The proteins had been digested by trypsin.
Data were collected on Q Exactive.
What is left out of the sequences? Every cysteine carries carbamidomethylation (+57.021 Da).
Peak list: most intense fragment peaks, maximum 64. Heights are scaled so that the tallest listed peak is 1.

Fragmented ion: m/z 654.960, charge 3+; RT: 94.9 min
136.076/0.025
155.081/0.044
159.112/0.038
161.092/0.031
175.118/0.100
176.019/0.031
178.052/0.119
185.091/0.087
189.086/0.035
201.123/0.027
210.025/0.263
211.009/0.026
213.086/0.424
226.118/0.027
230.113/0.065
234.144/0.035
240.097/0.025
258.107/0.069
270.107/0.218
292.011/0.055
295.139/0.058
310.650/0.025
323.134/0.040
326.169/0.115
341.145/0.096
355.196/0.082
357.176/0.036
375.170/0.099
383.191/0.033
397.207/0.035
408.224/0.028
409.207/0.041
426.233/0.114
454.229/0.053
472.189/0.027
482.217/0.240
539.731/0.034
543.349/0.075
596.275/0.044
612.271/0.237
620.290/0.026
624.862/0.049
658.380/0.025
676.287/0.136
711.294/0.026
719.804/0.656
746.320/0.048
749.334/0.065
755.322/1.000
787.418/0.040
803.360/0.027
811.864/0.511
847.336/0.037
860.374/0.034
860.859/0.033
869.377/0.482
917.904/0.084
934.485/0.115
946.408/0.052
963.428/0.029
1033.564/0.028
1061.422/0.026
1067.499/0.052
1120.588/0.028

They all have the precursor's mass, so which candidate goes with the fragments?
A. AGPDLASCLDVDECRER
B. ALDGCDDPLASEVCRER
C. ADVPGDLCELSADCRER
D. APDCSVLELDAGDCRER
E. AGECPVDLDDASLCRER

Best fit: A

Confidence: 99%
Assignments: 175.118 = y1; 620.290 = y4; 310.650 = y4++; 749.334 = y5; 375.170 = y5++; 963.428 = y7; 482.217 = y7++; 539.731 = y8++; 596.275 = y9++; 676.287 = y10++; 719.804 = y11++; 755.322 = y12++; 811.864 = y13++; 869.377 = y14++; 917.904 = y15++; 612.271 = y15+++; 946.408 = y16++; 226.118 = b3; 341.145 = b4; 454.229 = b5; 847.336 = y6-NH3; 1061.422 = y8-NH3; 711.294 = y11-NH3++; 746.320 = y12-H2O++; 860.374 = y14-H2O++; 860.859 = y14-NH3++; 323.134 = b4-H2O; 426.233 = a5; 155.081 = int(GP); 185.091 = int(PD-CO); 213.086 = int(PD); 270.107 = int(GPD); 326.169 = int(PDL); 383.191 = int(GPDL); 397.207 = int(PDLA)